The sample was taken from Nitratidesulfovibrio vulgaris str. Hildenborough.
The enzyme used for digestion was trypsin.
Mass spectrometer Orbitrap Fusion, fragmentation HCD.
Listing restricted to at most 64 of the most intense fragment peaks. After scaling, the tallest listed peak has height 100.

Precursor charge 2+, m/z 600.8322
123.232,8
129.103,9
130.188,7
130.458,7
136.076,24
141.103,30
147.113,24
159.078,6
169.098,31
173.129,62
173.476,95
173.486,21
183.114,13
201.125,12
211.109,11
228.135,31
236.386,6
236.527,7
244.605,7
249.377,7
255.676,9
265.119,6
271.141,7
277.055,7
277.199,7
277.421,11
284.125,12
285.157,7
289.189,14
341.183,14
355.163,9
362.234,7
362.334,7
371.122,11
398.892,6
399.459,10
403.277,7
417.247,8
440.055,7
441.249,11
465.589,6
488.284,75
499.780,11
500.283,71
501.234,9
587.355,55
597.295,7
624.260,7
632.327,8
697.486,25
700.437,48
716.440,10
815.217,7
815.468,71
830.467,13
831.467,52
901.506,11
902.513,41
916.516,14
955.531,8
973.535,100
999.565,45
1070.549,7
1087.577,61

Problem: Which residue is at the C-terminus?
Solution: Lysine, written K.

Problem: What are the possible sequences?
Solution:
1. INGTDLVAQAAK	99%

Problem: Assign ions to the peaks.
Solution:
- 129.103: y1-H2O
- 147.113: y1
- 159.078: int. GT
- 201.125: y2-NH3
- 211.109: b2-NH3
- 228.135: b2
- 271.141: int. AQA
- 285.157: b3
- 289.189: y3
- 417.247: y4
- 488.284: y5
- 501.234: b5
- 587.355: y6
- 597.295: b6-NH3
- 700.437: y7
- 815.468: y8
- 916.516: y9
- 955.531: y10-H2O
- 973.535: y10
- 1070.549: y11-NH3
- 1087.577: y11

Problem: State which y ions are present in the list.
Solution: y1, y3, y4, y5, y6, y7, y8, y9, y10 and y11.

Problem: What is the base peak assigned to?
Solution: The ion at m/z 973.535 is y10, corresponding to the last 10 residues (GTDLVAQAAK), charge 1+.

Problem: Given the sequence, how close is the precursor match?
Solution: The expected m/z is 600.8328, making the error -1.0 ppm.

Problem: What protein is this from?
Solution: Cytochrome c family protein (DVU_2483, Q728W9), residues 236 to 247.